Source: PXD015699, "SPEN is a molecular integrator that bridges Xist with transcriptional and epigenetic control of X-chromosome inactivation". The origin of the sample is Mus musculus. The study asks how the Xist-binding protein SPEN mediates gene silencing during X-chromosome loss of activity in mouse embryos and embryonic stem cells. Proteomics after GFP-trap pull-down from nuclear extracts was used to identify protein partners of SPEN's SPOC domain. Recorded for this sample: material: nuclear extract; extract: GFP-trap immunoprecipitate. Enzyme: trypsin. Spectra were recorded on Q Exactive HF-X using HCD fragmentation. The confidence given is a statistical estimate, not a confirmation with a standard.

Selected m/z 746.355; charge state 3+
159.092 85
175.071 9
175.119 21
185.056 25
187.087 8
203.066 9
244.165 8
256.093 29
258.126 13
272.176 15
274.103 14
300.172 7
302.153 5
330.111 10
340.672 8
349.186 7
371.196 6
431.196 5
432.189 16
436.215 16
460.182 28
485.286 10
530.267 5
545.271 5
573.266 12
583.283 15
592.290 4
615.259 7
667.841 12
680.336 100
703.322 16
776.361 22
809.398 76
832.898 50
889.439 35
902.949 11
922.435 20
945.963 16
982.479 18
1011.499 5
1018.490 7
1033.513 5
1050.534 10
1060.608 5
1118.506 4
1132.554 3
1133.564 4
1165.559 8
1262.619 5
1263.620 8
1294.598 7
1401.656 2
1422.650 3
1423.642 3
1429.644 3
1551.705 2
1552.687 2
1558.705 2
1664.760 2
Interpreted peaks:
- y6, 680.336
- W immonium, 159.092
- y14(2+), 832.898
- y15(2+), 889.439
- b3-H2O, 256.093
- b4, 460.182
- b2-H2O, 185.056
- y13(2+), 776.361
- y1, 175.119
- y8, 922.435
- y16(2+), 982.479
- y4, 436.215
- a4, 432.189
- y12-NH3(2+), 703.322
- int WI-CO, 272.176
- y5, 583.283
- b3, 274.103
- b5, 573.266
- y9, 1050.534
- a2, 175.071
- b2, 203.066
- y6(2+), 340.672
- y10, 1165.559
- y3, 349.186
- int WI, 300.172
- y11, 1294.598
- a5, 545.271
- y9-NH3, 1033.513
- y12 iso1, 1423.642
- b12, 1429.644
- y12, 1422.650
- a12, 1401.656
- y13, 1551.705
Candidate: DSAWILEQEDKNQPFSSSR, probability 0.99
Modified residues: none; Chemical formula: C96H145N27O35; Monoisotopic mass: 2236.0396 Da; Bond coverage: 16 of 18; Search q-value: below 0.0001; Source protein: Poly(A) RNA polymerase, mitochondrial (Mtpap, Q9D0D3)